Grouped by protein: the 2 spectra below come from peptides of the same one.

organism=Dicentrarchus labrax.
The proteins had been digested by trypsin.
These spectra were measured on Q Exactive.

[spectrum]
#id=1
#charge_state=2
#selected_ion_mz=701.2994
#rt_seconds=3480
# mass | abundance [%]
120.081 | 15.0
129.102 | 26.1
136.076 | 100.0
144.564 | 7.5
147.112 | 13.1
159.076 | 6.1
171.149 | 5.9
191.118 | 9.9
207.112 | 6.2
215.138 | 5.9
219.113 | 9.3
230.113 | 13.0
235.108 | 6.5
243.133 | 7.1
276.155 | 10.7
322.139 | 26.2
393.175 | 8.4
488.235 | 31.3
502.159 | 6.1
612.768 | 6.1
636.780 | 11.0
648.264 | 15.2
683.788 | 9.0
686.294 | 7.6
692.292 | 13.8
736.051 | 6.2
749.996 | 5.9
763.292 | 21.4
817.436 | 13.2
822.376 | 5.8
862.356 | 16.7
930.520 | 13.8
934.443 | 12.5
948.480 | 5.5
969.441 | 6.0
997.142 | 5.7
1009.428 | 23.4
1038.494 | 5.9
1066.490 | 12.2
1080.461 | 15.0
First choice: TGYAFVDC(cam)PDEK, probability 90%
Identified fragments:
* 120.081 = imm(F)
* 129.102 = y1-H2O
* 136.076 = imm(Y)
* 147.112 = y1
* 159.076 = b2
* 191.118 = int AF-CO
* 207.112 = int YA-CO
* 219.113 = int AF
* 235.108 = int YA
* 276.155 = y2
* 322.139 = b3
* 393.175 = b4
* 488.235 = y4
* 502.159 = int C(cam)PDE
* 648.264 = y5
* 692.292 = parent-H2O++
* 763.292 = y6
* 862.356 = y7
* 1009.428 = y8
* 1080.461 = y9

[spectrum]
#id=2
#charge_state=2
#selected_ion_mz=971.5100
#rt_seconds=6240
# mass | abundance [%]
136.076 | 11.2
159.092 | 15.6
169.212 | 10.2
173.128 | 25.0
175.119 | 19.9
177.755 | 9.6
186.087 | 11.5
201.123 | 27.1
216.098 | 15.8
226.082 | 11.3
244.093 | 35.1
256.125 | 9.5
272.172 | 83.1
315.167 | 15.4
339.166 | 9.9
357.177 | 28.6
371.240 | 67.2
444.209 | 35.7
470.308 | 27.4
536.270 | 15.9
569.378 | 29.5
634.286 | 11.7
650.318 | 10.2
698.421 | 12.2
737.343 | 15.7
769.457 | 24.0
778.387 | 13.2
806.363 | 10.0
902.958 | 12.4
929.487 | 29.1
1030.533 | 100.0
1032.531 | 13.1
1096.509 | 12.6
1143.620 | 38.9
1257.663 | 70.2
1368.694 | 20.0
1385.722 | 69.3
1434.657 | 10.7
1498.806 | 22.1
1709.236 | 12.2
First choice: TVNELQNLTC(cam)AEVVVPR, probability 99%
Identified fragments:
* 173.128 = a2
* 175.119 = y1
* 201.123 = b2
* 216.098 = int NE-CO
* 226.082 = int NE-H2O
* 244.093 = int NE
* 272.172 = y2
* 315.167 = b3
* 339.166 = int NEL-H2O
* 357.177 = int NEL
* 371.240 = y3
* 444.209 = b4
* 470.308 = y4
* 569.378 = y5
* 698.421 = y6
* 769.457 = y7
* 929.487 = y8
* 1030.533 = y9
* 1143.620 = y10
* 1257.663 = y11
* 1368.694 = y12-NH3
* 1385.722 = y12
* 1498.806 = y13

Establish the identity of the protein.
Insulin-like growth factor 2 mRNA binding protein 3 (igf2bp3, A0A8C4EHL6).

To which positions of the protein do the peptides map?
TGYAFVDCPDEK (37-48), TVNELQNLTCAEVVVPR (535-551).

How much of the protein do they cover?
29 of 606 residues (5%).